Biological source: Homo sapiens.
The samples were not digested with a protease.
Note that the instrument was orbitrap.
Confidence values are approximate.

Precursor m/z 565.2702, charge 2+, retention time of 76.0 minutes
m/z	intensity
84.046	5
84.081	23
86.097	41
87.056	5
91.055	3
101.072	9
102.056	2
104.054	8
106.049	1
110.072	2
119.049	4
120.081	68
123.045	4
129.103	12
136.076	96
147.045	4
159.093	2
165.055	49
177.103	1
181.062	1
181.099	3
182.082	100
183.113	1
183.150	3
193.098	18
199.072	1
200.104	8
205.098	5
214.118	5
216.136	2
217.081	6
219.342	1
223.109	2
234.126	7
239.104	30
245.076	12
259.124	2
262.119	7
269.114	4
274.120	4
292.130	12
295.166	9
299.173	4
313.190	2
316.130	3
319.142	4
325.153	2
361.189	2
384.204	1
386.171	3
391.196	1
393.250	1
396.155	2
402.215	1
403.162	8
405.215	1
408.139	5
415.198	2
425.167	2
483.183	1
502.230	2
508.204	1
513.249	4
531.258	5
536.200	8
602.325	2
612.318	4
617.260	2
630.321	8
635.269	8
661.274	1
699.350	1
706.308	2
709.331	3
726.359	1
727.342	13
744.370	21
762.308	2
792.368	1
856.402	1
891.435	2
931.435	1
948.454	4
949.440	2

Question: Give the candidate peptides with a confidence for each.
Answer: KSWEVNFGY (confident, 99%)

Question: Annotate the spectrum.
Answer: 182.082: y1, 136.076: Imm-Y, 120.081: Imm-F, 239.104: y2, 84.081: Imm-K-NH3, 744.370: b6, 727.342: b6-NH3, 630.321: b5, 403.162: int(SWE), 234.126: int(NF-CO), 262.119: int(NF), 205.098: int(FG), 531.258: b4, 84.046: Imm-E-H2O, 87.056: Imm-N, 214.118: int(VN), 513.249: b4-H2O, 319.142: int(NFG), 612.318: b5-H2O, 274.120: int(SW), 948.454: b8, 316.130: int(WE), 386.171: y3, 502.230: int(SWEV), 891.435: b7, 216.136: b2, 159.093: Imm-W, 102.056: Imm-E, 415.198: int(WEV), 361.189: int(VNF), 402.215: b3, 931.435: b8-NH3, 384.204: b3-H2O, 177.103: int(FG-CO), 726.359: b6-H2O, 483.183: y4-NH3